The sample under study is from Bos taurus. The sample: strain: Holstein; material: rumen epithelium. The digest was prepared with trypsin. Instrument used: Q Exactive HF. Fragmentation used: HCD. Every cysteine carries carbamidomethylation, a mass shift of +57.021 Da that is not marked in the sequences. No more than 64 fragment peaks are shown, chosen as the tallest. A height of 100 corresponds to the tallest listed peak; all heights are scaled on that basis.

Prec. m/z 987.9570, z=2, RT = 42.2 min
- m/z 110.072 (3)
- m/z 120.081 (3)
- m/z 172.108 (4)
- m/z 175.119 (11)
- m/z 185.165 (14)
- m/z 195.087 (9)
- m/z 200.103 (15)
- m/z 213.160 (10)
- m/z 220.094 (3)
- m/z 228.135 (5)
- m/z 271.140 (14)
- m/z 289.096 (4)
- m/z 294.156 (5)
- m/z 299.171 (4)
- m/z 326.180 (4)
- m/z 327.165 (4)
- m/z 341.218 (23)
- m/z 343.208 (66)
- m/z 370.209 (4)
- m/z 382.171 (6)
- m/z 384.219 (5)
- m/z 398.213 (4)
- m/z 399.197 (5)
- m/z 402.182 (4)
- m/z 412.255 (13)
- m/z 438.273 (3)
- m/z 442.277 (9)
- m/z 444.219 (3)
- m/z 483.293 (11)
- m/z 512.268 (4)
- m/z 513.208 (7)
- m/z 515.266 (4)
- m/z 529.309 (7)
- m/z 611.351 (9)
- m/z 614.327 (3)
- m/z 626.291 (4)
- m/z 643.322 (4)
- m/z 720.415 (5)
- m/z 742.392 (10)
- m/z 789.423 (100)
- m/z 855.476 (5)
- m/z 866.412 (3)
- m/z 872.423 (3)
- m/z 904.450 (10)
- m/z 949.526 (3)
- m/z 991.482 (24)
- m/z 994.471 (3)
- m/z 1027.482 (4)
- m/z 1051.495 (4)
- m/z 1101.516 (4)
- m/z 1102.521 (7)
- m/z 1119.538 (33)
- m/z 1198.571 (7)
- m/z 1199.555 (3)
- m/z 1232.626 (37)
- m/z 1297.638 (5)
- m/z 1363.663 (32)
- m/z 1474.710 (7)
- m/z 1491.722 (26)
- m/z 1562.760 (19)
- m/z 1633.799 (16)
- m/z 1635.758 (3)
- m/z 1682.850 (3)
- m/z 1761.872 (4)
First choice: FLHNPAADQGFVGCALGSN
Reliability: 0.85
Competing matches: none of these, probability 0.15
PTMs: only the fixed ones | Formula: C86H127N25O27S | Theoretical neutral mass: 1973.9054 Da | Intensity explained: 6% | Backbone bonds with an ion: 8 of 18 | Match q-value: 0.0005 | Termini: one end was not made by the enzyme
Fragment ions:
- m/z 110.072 (3) <immonium H>
- m/z 120.081 (3) <immonium F>
- m/z 172.108 (4) <unassigned>
- m/z 175.119 (11) <unassigned>
- m/z 185.165 (14) <unassigned>
- m/z 195.087 (9) <unassigned>
- m/z 200.103 (15) <unassigned>
- m/z 213.160 (10) <unassigned>
- m/z 220.094 (3) <y2>
- m/z 228.135 (5) <unassigned>
- m/z 271.140 (14) <unassigned>
- m/z 289.096 (4) <unassigned>
- m/z 294.156 (5) <unassigned>
- m/z 299.171 (4) <unassigned>
- m/z 326.180 (4) <unassigned>
- m/z 327.165 (4) <unassigned>
- m/z 341.218 (23) <unassigned>
- m/z 343.208 (66) <unassigned>
- m/z 370.209 (4) <unassigned>
- m/z 382.171 (6) <unassigned>
- m/z 384.219 (5) <unassigned>
- m/z 398.213 (4) <b3>
- m/z 399.197 (5) <unassigned>
- m/z 402.182 (4) <unassigned>
- m/z 412.255 (13) <unassigned>
- m/z 438.273 (3) <unassigned>
- m/z 442.277 (9) <unassigned>
- m/z 444.219 (3) <unassigned>
- m/z 483.293 (11) <unassigned>
- m/z 512.268 (4) <b4>
- m/z 513.208 (7) <unassigned>
- m/z 515.266 (4) <unassigned>
- m/z 529.309 (7) <unassigned>
- m/z 611.351 (9) <unassigned>
- m/z 614.327 (3) <unassigned>
- m/z 626.291 (4) <unassigned>
- m/z 643.322 (4) <unassigned>
- m/z 720.415 (5) <unassigned>
- m/z 742.392 (10) <unassigned>
- m/z 789.423 (100) <unassigned>
- m/z 855.476 (5) <unassigned>
- m/z 866.412 (3) <b8>
- m/z 872.423 (3) <unassigned>
- m/z 904.450 (10) <unassigned>
- m/z 949.526 (3) <unassigned>
- m/z 991.482 (24) <unassigned>
- m/z 994.471 (3) <b9>
- m/z 1027.482 (4) <unassigned>
- m/z 1051.495 (4) <b10>
- m/z 1101.516 (4) <unassigned>
- m/z 1102.521 (7) <unassigned>
- m/z 1119.538 (33) <unassigned>
- m/z 1198.571 (7) <b11>
- m/z 1199.555 (3) <unassigned>
- m/z 1232.626 (37) <unassigned>
- m/z 1297.638 (5) <b12>
- m/z 1363.663 (32) <unassigned>
- m/z 1474.710 (7) <unassigned>
- m/z 1491.722 (26) <unassigned>
- m/z 1562.760 (19) <unassigned>
- m/z 1633.799 (16) <unassigned>
- m/z 1635.758 (3) <unassigned>
- m/z 1682.850 (3) <unassigned>
- m/z 1761.872 (4) <unassigned>